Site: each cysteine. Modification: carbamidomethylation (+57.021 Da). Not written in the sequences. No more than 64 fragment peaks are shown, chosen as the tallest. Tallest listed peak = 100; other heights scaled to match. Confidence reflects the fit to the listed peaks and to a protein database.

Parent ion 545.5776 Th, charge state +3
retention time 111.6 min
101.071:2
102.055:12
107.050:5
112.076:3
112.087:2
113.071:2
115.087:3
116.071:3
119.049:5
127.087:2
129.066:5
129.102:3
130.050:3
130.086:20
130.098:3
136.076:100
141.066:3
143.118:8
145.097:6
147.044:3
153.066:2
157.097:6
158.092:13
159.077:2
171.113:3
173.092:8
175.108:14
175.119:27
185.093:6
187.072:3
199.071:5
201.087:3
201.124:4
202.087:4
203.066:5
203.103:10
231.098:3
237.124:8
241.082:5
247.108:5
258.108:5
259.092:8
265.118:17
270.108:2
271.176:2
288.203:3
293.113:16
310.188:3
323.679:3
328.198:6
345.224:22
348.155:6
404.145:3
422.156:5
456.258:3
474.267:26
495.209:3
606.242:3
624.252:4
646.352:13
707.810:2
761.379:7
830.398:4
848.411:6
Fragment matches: y1 +R (175.119); y2 +L (288.203); y3 +G (345.224); y4 +E (474.267); y6 +TA (646.352); y6²⁺ (323.679); y7 +D (761.379); y8 +S (848.411); b2 +TT (203.103); b4 +YE (495.209); b5 +E (624.252); y1-NH3 (158.092); y2-NH3 (271.176); y3-NH3 (328.198); y4-H2O (456.258); y8-H2O (830.398); y12-H2O²⁺ (707.810); b2-H2O (185.093); b3-H2O (348.155); b5-H2O (606.242); a2 (175.108); internal GL-CO (143.118); internal TA-CO (145.097); internal EG-CO (159.077); internal GL (171.113); internal TA (173.092); internal EG (187.072); internal AE (201.087); internal SD (203.066); internal EE-CO (231.098); internal TY-CO (237.124); internal EE-H2O (241.082); internal TY-H2O (247.108); internal AEG (258.108); internal EE (259.092); internal TY (265.118); internal YE (293.113); internal YEE-H2O (404.145); internal YEE (422.156); immonium E (102.055); immonium R-NH3 (112.087); immonium Y (136.076)
Interpretation: TTYEEYSDTAEGLR
Chance of being right: 99%
Modified residues: none; Precursor error: +0.1 ppm; Share of listed intensity explained: 82%; Backbone bonds with an ion: 10 of 13; Order taken from the database: Y3-E4, T9-A10

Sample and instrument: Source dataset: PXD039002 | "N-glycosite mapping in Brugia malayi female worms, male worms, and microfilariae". Organism: Brugia malayi. Sample conditions: material: whole worms; time: adult male; treatment: PNGase F deglycosylation in 18O water; extract: total tryptic peptides (no enrichment). The protease here was trypsin. Instrument used: Q Exactive.